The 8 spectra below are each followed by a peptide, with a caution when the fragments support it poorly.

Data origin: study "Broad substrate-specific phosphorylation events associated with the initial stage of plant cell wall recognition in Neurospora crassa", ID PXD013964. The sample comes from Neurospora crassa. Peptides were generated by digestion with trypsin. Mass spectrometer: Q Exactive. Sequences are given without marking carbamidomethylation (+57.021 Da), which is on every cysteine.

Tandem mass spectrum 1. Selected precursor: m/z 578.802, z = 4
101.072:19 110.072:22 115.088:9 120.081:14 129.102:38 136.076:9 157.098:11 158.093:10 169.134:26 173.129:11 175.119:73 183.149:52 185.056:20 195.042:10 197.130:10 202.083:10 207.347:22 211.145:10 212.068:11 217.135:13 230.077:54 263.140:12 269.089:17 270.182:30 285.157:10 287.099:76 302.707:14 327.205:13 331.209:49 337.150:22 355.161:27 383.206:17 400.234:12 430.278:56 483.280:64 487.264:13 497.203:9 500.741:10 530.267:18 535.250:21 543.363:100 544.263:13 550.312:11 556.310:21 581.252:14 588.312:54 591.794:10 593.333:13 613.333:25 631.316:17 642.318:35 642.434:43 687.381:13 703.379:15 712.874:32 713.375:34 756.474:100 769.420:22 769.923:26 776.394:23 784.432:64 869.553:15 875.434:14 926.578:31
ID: SRRT[Phospho]PPPQSLTVQPVTSPQR - weak; S[Phospho]RRTPPPQSLTVQPVTSPQR - weak
The fragments leave the site open.
Labelled peaks for the first candidate:
101.072 19 immonium Q
110.072 22 ?
115.088 9 ?
120.081 14 ?
129.102 38 ?
136.076 9 ?
157.098 11 ?
158.093 10 y1-NH3
169.134 26 ?
173.129 11 ?
175.119 73 y1
183.149 52 ?
185.056 20 ?
195.042 10 ?
197.130 10 ?
202.083 10 ?
207.347 22 ?
211.145 10 ?
212.068 11 ?
217.135 13 ?
230.077 54 ?
263.140 12 ?
269.089 17 ?
270.182 30 ?
285.157 10 ?
287.099 76 ?
302.707 14 ?
327.205 13 ?
331.209 49 ?
337.150 22 ?
355.161 27 ?
383.206 17 y3-NH3
400.234 12 ?
430.278 56 ?
483.280 64 b4-H3PO4
487.264 13 y4
497.203 9 ?
500.741 10 b8²⁺
530.267 18 ?
535.250 21 b9-H2O²⁺
543.363 100 ?
544.263 13 b9²⁺
550.312 11 ?
556.310 21 ?
581.252 14 b4
588.312 54 y5
591.794 10 b10-H2O²⁺
593.333 13 ?
613.333 25 ?
631.316 17 ?
642.318 35 b11-H2O²⁺
642.434 43 ?
687.381 13 y6
703.379 15 ?
712.874 32 ?
713.375 34 b19³⁺
756.474 100 ?
769.420 22 y14²⁺
769.923 26 y14²⁺ iso1
776.394 23 ?
784.432 64 y7
869.553 15 ?
875.434 14 ?
926.578 31 ?

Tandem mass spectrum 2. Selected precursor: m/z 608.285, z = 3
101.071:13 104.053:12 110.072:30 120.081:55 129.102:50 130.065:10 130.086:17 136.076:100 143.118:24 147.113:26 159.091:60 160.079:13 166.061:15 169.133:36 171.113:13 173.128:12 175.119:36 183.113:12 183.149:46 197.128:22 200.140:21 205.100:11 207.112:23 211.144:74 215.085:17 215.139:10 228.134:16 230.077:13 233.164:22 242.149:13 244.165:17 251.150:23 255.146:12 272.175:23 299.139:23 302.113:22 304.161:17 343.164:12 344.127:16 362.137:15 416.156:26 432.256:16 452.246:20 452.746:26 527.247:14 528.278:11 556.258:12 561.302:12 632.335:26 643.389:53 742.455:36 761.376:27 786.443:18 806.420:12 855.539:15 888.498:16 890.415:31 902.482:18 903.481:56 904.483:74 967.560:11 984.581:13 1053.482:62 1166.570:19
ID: AGLNDWIYEEAEKER - strong
Molecular formula: C80H119N21O28 | Calculated mass: 1821.8533 Da | Stretches of unproven order: A1-L3, N4-W6
Labelled peaks:
101.071 13 a2
104.053 12 ?
110.072 30 ?
120.081 55 ?
129.102 50 ?
130.065 10 ?
130.086 17 ?
136.076 100 immonium Y
143.118 24 ?
147.113 26 ?
159.091 60 immonium W
160.079 13 ?
166.061 15 ?
169.133 36 ?
171.113 13 ?
173.128 12 ?
175.119 36 y1
183.113 12 ?
183.149 46 ?
197.128 22 ?
200.140 21 ?
205.100 11 ?
207.112 23 ?
211.144 74 ?
215.085 17 ?
215.139 10 ?
228.134 16 ?
230.077 13 ?
233.164 22 ?
242.149 13 b3
244.165 17 ?
251.150 23 ?
255.146 12 ?
272.175 23 ?
299.139 23 ?
302.113 22 ?
304.161 17 y2
343.164 12 ?
344.127 16 ?
362.137 15 ?
416.156 26 int. NDW
432.256 16 y3
452.246 20 ?
452.746 26 ?
527.247 14 y8²⁺
528.278 11 ?
556.258 12 ?
561.302 12 y4
632.335 26 y5
643.389 53 ?
742.455 36 ?
761.376 27 y6
786.443 18 ?
806.420 12 ?
855.539 15 ?
888.498 16 ?
890.415 31 y7
902.482 18 ?
903.481 56 ?
904.483 74 ?
967.560 11 ?
984.581 13 ?
1053.482 62 y8
1166.570 19 y9

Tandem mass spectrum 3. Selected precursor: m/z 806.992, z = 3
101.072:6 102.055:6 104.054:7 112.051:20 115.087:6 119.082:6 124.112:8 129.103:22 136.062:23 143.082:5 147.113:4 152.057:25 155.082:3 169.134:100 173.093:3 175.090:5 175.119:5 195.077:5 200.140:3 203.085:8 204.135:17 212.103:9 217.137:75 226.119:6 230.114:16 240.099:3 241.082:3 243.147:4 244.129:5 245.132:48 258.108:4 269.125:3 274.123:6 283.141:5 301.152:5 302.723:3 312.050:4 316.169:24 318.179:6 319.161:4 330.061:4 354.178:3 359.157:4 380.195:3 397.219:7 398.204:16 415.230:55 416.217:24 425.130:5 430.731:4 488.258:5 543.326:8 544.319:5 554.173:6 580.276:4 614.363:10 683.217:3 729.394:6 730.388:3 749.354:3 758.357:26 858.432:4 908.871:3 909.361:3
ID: LMAATQEES[Phospho]DEEM[Oxidation]EDAKPNGK - strong; LMAAT[Phospho]QEESDEEM[Oxidation]EDAKPNGK - very weak
The fragments leave the site open.
Molecular formula: C93H152N25O44PS2 | Calculated mass: 2417.9604 Da | Stretches of unproven order: L1-M2, A4-T5, Q6-M13
Labelled peaks for the first candidate:
101.072 6 immonium Q
102.055 6 immonium E
104.054 7 immonium M
112.051 20 ?
115.087 6 ?
119.082 6 ?
124.112 8 ?
129.103 22 y1-H2O
136.062 23 ?
143.082 5 ?
147.113 4 y1
152.057 25 ?
155.082 3 ?
169.134 100 ?
173.093 3 ?
175.090 5 ?
175.119 5 ?
195.077 5 ?
200.140 3 ?
203.085 8 ?
204.135 17 y2
212.103 9 ?
217.137 75 a2
226.119 6 int. AAT-H2O
230.114 16 ?
240.099 3 ?
241.082 3 ?
243.147 4 ?
244.129 5 int. AAT
245.132 48 b2
258.108 4 ?
269.125 3 int. PNG
274.123 6 int. MAA
283.141 5 ?
301.152 5 y3-NH3
302.723 3 ?
312.050 4 ?
316.169 24 b3
318.179 6 y3
319.161 4 ?
330.061 4 ?
354.178 3 ?
359.157 4 int. TQE
380.195 3 ?
397.219 7 y4-H2O
398.204 16 y4-NH3
415.230 55 y4
416.217 24 ?
425.130 5 ?
430.731 4 ?
488.258 5 b5
543.326 8 y5
544.319 5 ?
554.173 6 ?
580.276 4 ?
614.363 10 y6
683.217 3 ?
729.394 6 y7
730.388 3 ?
749.354 3 ?
758.357 26 ?
858.432 4 y8
908.871 3 ?
909.361 3 ?

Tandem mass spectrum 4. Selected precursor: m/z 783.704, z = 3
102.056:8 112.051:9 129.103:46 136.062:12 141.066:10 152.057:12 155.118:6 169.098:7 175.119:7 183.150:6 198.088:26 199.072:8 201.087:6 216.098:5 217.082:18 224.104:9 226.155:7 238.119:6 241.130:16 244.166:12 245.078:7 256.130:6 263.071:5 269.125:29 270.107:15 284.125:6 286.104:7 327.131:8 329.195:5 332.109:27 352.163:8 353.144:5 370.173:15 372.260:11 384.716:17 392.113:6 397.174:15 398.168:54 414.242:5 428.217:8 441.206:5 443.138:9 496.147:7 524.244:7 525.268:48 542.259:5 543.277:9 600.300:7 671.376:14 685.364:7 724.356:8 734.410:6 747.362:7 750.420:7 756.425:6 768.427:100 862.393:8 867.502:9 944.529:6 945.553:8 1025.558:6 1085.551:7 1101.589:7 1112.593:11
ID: AGSAEPASANTS[Phospho]ISSAVPPSDKPK - weak; AGSAEPASANT[Phospho]SISSAVPPSDKPK - very weak; AGS[Phospho]AEPASANTSISSAVPPSDKPK - very weak; AGSAEPAS[Phospho]ANTSISSAVPPSDKPK - very weak
The fragments leave the site open.
Labelled peaks for the first candidate:
102.056 8 immonium E
112.051 9 ?
129.103 46 y1-H2O
136.062 12 ?
141.066 10 ?
152.057 12 ?
155.118 6 ?
169.098 7 ?
175.119 7 ?
183.150 6 ?
198.088 26 b3-H2O
199.072 8 ?
201.087 6 ?
216.098 5 b3
217.082 18 ?
224.104 9 ?
226.155 7 y2-H2O
238.119 6 int. PAS-H2O
241.130 16 ?
244.166 12 y2
245.078 7 ?
256.130 6 int. PAS
263.071 5 ?
269.125 29 b4-H2O
270.107 15 ?
284.125 6 ?
286.104 7 ?
327.131 8 ?
329.195 5 ?
332.109 27 ?
352.163 8 ?
353.144 5 ?
370.173 15 ?
372.260 11 y3
384.716 17 y7²⁺
392.113 6 ?
397.174 15 int. PPSD
398.168 54 b5-H2O
414.242 5 ?
428.217 8 int. PSDK
441.206 5 int. PASAN
443.138 9 ?
496.147 7 ?
524.244 7 ?
525.268 48 int. PPSDK
542.259 5 int. PASANT
543.277 9 ?
600.300 7 ?
671.376 14 y6
685.364 7 ?
724.356 8 ?
734.410 6 ?
747.362 7 y14²⁺
750.420 7 y7-H2O
756.425 6 ?
768.427 100 y7
862.393 8 ?
867.502 9 y8
944.529 6 ?
945.553 8 ?
1025.558 6 y10
1085.551 7 ?
1101.589 7 ?
1112.593 11 y11

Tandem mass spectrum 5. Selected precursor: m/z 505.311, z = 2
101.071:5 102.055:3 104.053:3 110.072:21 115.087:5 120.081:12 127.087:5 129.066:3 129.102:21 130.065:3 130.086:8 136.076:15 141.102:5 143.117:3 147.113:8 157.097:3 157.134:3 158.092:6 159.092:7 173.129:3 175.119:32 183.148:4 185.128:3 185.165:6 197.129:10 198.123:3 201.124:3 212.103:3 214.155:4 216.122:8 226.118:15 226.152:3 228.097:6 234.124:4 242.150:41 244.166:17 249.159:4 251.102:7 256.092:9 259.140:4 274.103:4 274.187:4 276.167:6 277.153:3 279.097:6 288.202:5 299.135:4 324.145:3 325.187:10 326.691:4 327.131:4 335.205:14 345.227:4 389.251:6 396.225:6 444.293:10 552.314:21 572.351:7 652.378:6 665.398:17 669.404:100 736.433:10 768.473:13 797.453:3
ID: GAIVPQVAVR - very strong
Molecular formula: C45H80N14O12 | Calculated mass: 1008.6080 Da | Stretches of unproven order: G1-A2
Labelled peaks:
101.071 5 a2
102.055 3 ?
104.053 3 ?
110.072 21 ?
115.087 5 ?
120.081 12 ?
127.087 5 ?
129.066 3 b2
129.102 21 ?
130.065 3 ?
130.086 8 ?
136.076 15 ?
141.102 5 ?
143.117 3 ?
147.113 8 ?
157.097 3 ?
157.134 3 int. AI-CO
158.092 6 y1-NH3
159.092 7 ?
173.129 3 ?
175.119 32 y1
183.148 4 ?
185.128 3 int. AI
185.165 6 ?
197.129 10 int. VP
198.123 3 int. PQ-CO
201.124 3 ?
212.103 3 ?
214.155 4 a3
216.122 8 ?
226.118 15 int. PQ
226.152 3 ?
228.097 6 ?
234.124 4 ?
242.150 41 b3
244.166 17 ?
249.159 4 ?
251.102 7 ?
256.092 9 ?
259.140 4 ?
274.103 4 ?
274.187 4 y2
276.167 6 ?
277.153 3 ?
279.097 6 ?
288.202 5 ?
299.135 4 ?
324.145 3 ?
325.187 10 int. VPQ
326.691 4 y6-NH3²⁺
327.131 4 ?
335.205 14 y6²⁺
345.227 4 y3
389.251 6 ?
396.225 6 int. PQVA
444.293 10 y4
552.314 21 ?
572.351 7 y5
652.378 6 y6-NH3
665.398 17 b7
669.404 100 y6
736.433 10 b8
768.473 13 y7
797.453 3 ?

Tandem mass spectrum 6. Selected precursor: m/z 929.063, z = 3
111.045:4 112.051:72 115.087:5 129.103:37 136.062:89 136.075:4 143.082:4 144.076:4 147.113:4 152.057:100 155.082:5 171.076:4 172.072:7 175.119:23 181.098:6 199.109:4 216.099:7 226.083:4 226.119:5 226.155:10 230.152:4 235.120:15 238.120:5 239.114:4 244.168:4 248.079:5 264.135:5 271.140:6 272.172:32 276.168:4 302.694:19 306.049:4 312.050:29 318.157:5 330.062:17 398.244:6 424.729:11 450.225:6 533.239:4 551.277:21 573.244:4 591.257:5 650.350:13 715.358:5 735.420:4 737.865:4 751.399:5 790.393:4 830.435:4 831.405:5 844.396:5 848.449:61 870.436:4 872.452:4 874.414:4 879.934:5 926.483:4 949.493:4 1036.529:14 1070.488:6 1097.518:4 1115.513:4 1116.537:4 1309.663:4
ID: TKDGAEIETST[Phospho]PGGS[Phospho]GTSTPTVTSSTR - very weak; TKDGAEIETST[Phospho]PGGSGT[Phospho]STPTVTSSTR - very weak; TKDGAEIETS[Phospho]TPGGS[Phospho]GTSTPTVTSSTR - very weak; TKDGAEIETS[Phospho]TPGGSGT[Phospho]STPTVTSSTR - very weak
The fragments leave the site open.
Labelled peaks for the first candidate:
111.045 4 ?
112.051 72 ?
115.087 5 ?
129.103 37 ?
136.062 89 ?
136.075 4 ?
143.082 4 ?
144.076 4 ?
147.113 4 ?
152.057 100 ?
155.082 5 ?
171.076 4 ?
172.072 7 ?
175.119 23 y1
181.098 6 ?
199.109 4 ?
216.099 7 ?
226.083 4 ?
226.119 5 ?
226.155 10 ?
230.152 4 b2
235.120 15 ?
238.120 5 ?
239.114 4 ?
244.168 4 ?
248.079 5 ?
264.135 5 ?
271.140 6 ?
272.172 32 ?
276.168 4 y2
302.694 19 ?
306.049 4 ?
312.050 29 ?
318.157 5 ?
330.062 17 ?
398.244 6 ?
424.729 11 y8²⁺
450.225 6 y4
533.239 4 ?
551.277 21 y5
573.244 4 ?
591.257 5 ?
650.350 13 y6
715.358 5 b7
735.420 4 ?
737.865 4 y16-H3PO4²⁺
751.399 5 y7
790.393 4 ?
830.435 4 y8-H2O
831.405 5 y8-NH3
844.396 5 b8
848.449 61 y8
870.436 4 ?
872.452 4 ?
874.414 4 ?
879.934 5 ?
926.483 4 ?
949.493 4 y9
1036.529 14 y10
1070.488 6 ?
1097.518 4 ?
1115.513 4 b11-H3PO4
1116.537 4 ?
1309.663 4 ?

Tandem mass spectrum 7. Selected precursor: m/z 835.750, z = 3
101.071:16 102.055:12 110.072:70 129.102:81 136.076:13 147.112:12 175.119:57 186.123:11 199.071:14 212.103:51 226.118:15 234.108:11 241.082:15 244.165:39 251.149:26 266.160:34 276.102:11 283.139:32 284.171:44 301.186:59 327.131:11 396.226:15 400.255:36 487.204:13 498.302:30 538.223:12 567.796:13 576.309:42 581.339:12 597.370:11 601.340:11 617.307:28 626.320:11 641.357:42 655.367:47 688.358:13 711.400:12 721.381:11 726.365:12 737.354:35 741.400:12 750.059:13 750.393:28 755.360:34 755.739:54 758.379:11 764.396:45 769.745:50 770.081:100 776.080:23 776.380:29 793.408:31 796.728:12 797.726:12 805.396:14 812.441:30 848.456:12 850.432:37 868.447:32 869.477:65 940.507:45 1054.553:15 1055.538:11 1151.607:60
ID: ESAGKGPQILEEDPNAGTNVTLHK - strong
Molecular formula: C106H173N31O39 | Calculated mass: 2504.2507 Da | Stretches of unproven order: E1-Q8, L10-D13, G17-T18, T21-L22
Labelled peaks:
101.071 16 immonium Q
102.055 12 a1
110.072 70 immonium H
129.102 81 y1-H2O
136.076 13 ?
147.112 12 y1
175.119 57 ?
186.123 11 ?
199.071 14 b2-H2O
212.103 51 ?
226.118 15 ?
234.108 11 ?
241.082 15 ?
244.165 39 ?
251.149 26 ?
266.160 34 y2-H2O
276.102 11 ?
283.139 32 int. GPQ
284.171 44 y2
301.186 59 ?
327.131 11 b4-H2O
396.226 15 ?
400.255 36 ?
487.204 13 int. LEED
498.302 30 y4
538.223 12 ?
567.796 13 y11-NH3²⁺
576.309 42 y11²⁺
581.339 12 ?
597.370 11 y5
601.340 11 ?
617.307 28 ?
626.320 11 ?
641.357 42 ?
655.367 47 ?
688.358 13 ?
711.400 12 y6
721.381 11 ?
726.365 12 ?
737.354 35 b8-H2O
741.400 12 ?
750.059 13 ?
750.393 28 ?
755.360 34 b8
755.739 54 ?
758.379 11 ?
764.396 45 ?
769.745 50 ?
770.081 100 ?
776.080 23 ?
776.380 29 ?
793.408 31 ?
796.728 12 ?
797.726 12 ?
805.396 14 ?
812.441 30 ?
848.456 12 ?
850.432 37 b9-H2O
868.447 32 b9
869.477 65 y8
940.507 45 y9
1054.553 15 y10
1055.538 11 ?
1151.607 60 y11

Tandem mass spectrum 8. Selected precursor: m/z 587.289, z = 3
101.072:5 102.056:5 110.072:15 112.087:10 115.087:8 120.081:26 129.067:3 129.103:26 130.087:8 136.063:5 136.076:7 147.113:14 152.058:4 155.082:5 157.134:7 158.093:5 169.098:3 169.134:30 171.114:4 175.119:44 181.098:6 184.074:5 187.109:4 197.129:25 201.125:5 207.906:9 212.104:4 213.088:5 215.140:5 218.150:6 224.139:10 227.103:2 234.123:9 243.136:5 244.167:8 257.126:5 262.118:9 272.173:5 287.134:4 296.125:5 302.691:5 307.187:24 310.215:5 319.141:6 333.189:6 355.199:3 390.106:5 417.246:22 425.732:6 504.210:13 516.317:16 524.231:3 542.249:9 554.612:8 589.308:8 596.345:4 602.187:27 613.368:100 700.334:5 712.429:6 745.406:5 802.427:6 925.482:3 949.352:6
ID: EPT[Phospho]PDLTDVVPVIER - very strong
Molecular formula: C74H123N18O29P | Calculated mass: 1758.8441 Da | Stretches of unproven order: E1-P2, T3-D8, I13-E14
Labelled peaks:
101.072 5 ?
102.056 5 a1
110.072 15 ?
112.087 10 immonium R-NH3
115.087 8 ?
120.081 26 ?
129.067 3 ?
129.103 26 ?
130.087 8 ?
136.063 5 ?
136.076 7 ?
147.113 14 ?
152.058 4 ?
155.082 5 ?
157.134 7 ?
158.093 5 y1-NH3
169.098 3 ?
169.134 30 int. VP-CO
171.114 4 ?
175.119 44 y1
181.098 6 ?
184.074 5 ?
187.109 4 ?
197.129 25 int. VP
201.125 5 ?
207.906 9 ?
212.104 4 ?
213.088 5 int. PD
215.140 5 int. LT
218.150 6 ?
224.139 10 ?
227.103 2 b2
234.123 9 ?
243.136 5 int. IE
244.167 8 ?
257.126 5 ?
262.118 9 ?
272.173 5 ?
287.134 4 y2-NH3
296.125 5 ?
302.691 5 ?
307.187 24 y5²⁺
310.215 5 int. PVI
319.141 6 ?
333.189 6 ?
355.199 3 ?
390.106 5 b3-H2O
417.246 22 y3
425.732 6 ?
504.210 13 ?
516.317 16 y4
524.231 3 ?
542.249 9 int. PDLTD
554.612 8 ?
589.308 8 ?
596.345 4 y5-NH3
602.187 27 b5-H2O
613.368 100 y5
700.334 5 ?
712.429 6 y6
745.406 5 ?
802.427 6 ?
925.482 3 ?
949.352 6 b8